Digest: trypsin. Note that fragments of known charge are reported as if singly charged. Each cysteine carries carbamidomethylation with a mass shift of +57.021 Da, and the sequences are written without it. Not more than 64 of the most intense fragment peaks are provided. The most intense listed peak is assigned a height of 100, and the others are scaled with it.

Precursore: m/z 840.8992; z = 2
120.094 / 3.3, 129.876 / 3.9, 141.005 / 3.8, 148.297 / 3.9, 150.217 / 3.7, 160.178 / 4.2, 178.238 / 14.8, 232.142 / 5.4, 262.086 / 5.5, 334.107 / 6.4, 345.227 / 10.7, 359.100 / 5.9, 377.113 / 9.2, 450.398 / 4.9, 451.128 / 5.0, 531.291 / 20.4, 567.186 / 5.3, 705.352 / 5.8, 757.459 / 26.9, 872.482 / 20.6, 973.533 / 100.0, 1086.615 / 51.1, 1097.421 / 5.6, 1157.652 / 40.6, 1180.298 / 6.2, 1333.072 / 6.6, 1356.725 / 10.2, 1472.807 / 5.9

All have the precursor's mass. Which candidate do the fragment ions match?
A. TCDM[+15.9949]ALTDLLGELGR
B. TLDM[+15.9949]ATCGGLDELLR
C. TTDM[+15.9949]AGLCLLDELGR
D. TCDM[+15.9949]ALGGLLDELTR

Pick A, TCDM[+15.9949]ALTDLLGELGR.

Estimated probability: 99%
Annotation:
232.142 → y2
262.086 → b2
334.107 → internal DM[+15.9949]A
345.227 → y3
359.100 → b3-H2O
377.113 → b3
531.291 → y5
757.459 → y7
872.482 → y8
973.533 → y9
1086.615 → y10
1157.652 → y11